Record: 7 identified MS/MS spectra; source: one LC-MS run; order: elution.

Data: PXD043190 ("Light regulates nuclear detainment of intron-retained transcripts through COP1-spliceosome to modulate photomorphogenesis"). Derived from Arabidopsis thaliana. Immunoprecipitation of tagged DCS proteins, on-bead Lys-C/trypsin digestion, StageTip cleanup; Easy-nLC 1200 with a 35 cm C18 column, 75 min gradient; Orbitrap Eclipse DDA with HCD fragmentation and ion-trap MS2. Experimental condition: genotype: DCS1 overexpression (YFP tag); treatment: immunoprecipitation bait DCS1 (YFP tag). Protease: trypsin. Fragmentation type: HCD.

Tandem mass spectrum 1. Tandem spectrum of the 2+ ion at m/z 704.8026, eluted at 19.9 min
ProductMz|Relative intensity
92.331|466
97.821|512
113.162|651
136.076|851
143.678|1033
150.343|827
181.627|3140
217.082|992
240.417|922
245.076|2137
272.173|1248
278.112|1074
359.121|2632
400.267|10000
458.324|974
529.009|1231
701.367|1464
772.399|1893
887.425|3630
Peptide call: DENYDAADDPRK (0.99)
Mods: none | Elemental formula: C57H85N17O25
Peak assignments: 400.267: y3, 701.367: y6, 772.399: y7, 887.425: y8, 245.076: b2, 359.121: b3, 217.082: a2, 278.112: internal NY, 136.076: Y immonium

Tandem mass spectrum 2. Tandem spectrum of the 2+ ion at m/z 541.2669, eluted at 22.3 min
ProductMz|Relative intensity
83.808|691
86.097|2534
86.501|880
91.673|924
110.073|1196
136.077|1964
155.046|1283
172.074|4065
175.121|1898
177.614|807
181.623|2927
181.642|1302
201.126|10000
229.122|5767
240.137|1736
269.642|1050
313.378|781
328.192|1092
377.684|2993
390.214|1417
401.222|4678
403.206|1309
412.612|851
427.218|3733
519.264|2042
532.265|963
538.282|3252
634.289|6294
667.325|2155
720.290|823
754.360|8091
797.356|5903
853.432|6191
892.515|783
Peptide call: DIVSEHPER (0.99)
Mods: none | Elemental formula: C45H72N14O17
Peak assignments: 175.121: y1, 401.222: y3, 538.282: y4, 269.642: y4²⁺, 667.325: y5, 754.360: y6, 377.684: y6²⁺, 853.432: y7, 427.218: y7²⁺, 229.122: b2, 328.192: b3, 201.126: a2, 532.265: precursor-H2O²⁺, 86.097: L/I immonium, 110.073: H immonium

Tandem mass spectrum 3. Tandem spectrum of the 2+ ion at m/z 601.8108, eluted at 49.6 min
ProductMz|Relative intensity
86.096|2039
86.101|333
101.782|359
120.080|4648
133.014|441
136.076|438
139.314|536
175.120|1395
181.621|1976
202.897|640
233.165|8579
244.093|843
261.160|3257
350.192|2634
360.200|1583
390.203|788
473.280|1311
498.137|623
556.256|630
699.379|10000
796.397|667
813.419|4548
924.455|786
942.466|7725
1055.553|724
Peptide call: FIENPELANR (0.99)
Mods: none | Elemental formula: C53H83N15O17
Peak assignments: 175.120: y1, 360.200: y3, 473.280: y4, 699.379: y6, 350.192: y6²⁺, 813.419: y7, 942.466: y8, 1055.553: y9, 261.160: b2, 390.203: b3, 796.397: y7-NH3, 924.455: y8-H2O, 233.165: a2, 244.093: internal EN, 86.096: L/I immonium, 120.080: F immonium

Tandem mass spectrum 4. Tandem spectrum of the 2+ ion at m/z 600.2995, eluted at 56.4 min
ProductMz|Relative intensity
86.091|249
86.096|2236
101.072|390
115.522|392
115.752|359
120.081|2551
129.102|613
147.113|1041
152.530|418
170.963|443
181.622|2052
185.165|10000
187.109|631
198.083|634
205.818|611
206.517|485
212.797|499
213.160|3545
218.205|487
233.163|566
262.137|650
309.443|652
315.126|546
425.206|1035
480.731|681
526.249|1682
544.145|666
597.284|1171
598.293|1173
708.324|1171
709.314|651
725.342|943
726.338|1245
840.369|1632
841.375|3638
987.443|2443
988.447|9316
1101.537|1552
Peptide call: VLFDQATYDK (0.99)
Mods: none | Elemental formula: C55H82N12O18
Peak assignments: 147.113: y1, 262.137: y2, 425.206: y3, 526.249: y4, 597.284: y5, 725.342: y6, 840.369: y7, 987.443: y8, 213.160: b2, 129.102: y1-H2O, 708.324: y6-NH3, 185.165: a2, 315.126: internal DQA, 86.096: L/I immonium, 101.072: Q immonium, 120.081: F immonium

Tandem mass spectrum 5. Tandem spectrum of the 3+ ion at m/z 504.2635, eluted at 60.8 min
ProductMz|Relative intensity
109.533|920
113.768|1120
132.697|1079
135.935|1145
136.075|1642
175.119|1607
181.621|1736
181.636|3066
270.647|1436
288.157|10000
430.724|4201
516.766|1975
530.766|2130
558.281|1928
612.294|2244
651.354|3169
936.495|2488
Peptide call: RRFDLGDAEYLR (0.90)
Mods: none | Elemental formula: C66H103N21O20
Peak assignments: 175.119: y1, 651.354: y5, 936.495: y8, 288.157: b4²⁺, 430.724: b7²⁺, 530.766: b9²⁺, 612.294: b10²⁺, 558.281: b4-NH3, 136.075: Y immonium

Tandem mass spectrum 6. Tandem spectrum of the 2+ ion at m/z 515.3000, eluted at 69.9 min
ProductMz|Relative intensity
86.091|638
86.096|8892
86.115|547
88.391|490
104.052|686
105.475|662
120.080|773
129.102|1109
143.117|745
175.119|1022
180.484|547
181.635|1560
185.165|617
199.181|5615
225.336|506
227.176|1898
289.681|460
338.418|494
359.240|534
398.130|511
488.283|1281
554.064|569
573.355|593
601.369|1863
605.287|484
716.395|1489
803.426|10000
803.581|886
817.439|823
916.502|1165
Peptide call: LLSDIELAR (0.99)
Mods: none | Elemental formula: C45H80N12O15
Peak assignments: 175.119: y1, 359.240: y3, 488.283: y4, 601.369: y5, 716.395: y6, 803.426: y7, 916.502: y8, 227.176: b2, 199.181: a2, 86.096: L/I immonium

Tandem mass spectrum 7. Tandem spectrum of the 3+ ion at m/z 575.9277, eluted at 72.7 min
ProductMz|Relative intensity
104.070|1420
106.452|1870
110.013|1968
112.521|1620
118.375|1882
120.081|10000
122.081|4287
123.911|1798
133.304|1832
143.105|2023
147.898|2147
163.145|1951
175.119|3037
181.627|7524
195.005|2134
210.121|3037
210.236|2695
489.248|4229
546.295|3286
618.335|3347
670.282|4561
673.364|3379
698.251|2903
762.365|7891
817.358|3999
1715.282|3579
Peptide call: ERGPDDFFSEEEIR (0.90)
Mods: none | Elemental formula: C74H108N20O28
Peak assignments: 175.119: y1, 546.295: y4, 762.365: y6, 670.282: b6, 817.358: b7, 120.081: F immonium